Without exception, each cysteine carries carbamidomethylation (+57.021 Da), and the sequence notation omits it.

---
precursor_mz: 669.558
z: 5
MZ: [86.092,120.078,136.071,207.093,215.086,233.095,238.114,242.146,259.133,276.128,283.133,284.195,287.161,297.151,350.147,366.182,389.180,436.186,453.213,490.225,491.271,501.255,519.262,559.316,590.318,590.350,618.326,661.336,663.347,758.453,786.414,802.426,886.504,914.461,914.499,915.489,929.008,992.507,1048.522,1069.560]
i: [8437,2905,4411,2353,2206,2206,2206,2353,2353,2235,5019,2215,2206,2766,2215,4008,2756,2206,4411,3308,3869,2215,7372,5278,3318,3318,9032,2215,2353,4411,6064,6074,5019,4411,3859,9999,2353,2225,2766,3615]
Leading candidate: RFQSVPAQPGQTSPLLQYFGILLDQGQLNK
Posterior probability: 0.60
Alternative assignments: none
Matched peaks:
120.078 → imm. F
284.195 → internal-GIL
297.151 → internal-PAQ
491.271 → a4
501.255 → b4-H2O
519.262 → b4
559.316 → y5
618.326 → b5
786.414 → b7
914.499 → b8
915.489 → y8

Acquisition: Organism of origin: Homo sapiens. Proteins were proteolysed with trypsin. For these measurements the instrument was TripleTOF 5600.